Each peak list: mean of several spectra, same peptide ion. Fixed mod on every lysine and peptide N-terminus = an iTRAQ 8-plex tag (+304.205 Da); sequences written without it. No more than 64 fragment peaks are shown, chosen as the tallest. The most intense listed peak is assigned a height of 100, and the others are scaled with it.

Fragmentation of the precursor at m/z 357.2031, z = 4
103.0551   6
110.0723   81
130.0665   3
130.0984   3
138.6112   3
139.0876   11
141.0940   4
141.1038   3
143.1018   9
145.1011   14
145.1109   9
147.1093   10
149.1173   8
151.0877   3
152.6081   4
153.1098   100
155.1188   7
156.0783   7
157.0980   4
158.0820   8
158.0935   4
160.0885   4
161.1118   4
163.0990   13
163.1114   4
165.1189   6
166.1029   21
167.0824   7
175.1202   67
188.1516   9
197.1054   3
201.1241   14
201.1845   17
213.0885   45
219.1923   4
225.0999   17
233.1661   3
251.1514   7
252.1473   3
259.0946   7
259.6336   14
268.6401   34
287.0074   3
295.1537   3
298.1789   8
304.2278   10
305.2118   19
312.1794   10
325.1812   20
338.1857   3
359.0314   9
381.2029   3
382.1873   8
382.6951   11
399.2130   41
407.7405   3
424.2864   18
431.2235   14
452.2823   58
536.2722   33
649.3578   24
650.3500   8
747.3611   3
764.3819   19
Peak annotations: 175.1202 -> y1 +R; 312.1794 -> y2 +H; 399.2130 -> y3 +S; 536.2722 -> y4 +H; 268.6401 -> y4^2+; 649.3578 -> y5 +L; 325.1812 -> y5^2+; 764.3819 -> y6 +N[+0.9840]; 382.6951 -> y6^2+; 431.2235 -> y7^2+ +P; 452.2823 -> b1 +F; 158.0935 -> y1-NH3; 295.1537 -> y2-NH3; 381.2029 -> y3-H2O; 382.1873 -> y3-NH3; 259.6336 -> y4-H2O^2+; 747.3611 -> y6-NH3; 424.2864 -> a1; 197.1054 -> int(HS-CO); 213.0885 -> int(PN[+0.9840]); 225.0999 -> int(HS); 251.1514 -> int(LH); 338.1857 -> int(LHS); 110.0723 -> Imm-H; 305.2118 -> cleaved tag; 650.3500 -> y5 iso1
Top candidate: FLPN[+0.9840]LHSHR, very high, 99%
Mods: deamidation on N4
Matched intensity: 61%
Protein match: Large ribosomal subunit protein bL28 (rpmB, P0A7M2)
Protein's organism: Escherichia coli
Residues whose order the peaks leave open: none

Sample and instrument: The origin of the sample is Escherichia coli. Precursors were fragmented using HCD.